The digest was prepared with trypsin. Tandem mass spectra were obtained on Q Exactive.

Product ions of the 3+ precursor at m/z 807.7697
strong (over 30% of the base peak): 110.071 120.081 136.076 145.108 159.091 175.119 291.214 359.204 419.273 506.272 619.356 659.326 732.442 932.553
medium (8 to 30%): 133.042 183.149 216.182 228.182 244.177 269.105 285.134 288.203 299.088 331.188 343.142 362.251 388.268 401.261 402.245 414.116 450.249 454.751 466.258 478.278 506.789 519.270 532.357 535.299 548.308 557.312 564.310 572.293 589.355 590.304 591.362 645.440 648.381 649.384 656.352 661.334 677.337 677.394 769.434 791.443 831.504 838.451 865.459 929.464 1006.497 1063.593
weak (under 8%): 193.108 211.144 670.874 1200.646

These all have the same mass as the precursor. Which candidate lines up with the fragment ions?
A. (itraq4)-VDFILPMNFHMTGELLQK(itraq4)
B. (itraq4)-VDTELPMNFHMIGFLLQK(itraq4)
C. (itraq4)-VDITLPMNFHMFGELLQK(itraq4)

The answer is A, (itraq4)-VDFILPMNFHMTGELLQK(itraq4).

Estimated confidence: 0.99
Fragment annotation:
291.214	y1
506.272	b3
619.356	b4
110.071	imm. H
120.081	imm. F
732.442	b5
359.204	b2
145.108	whole tag
932.553	y7
419.273	y2
402.245	y2-NH3
532.357	y3
1063.593	y8
478.278	a3
343.142	internal-PMN
831.504	y6
591.362	a4
645.440	y4
269.105	internal-HM
401.261	y2-H2O
216.182	a1
183.149	internal-LP-CO
244.177	b1
285.134	internal-FH
211.144	internal-LP
1200.646	y9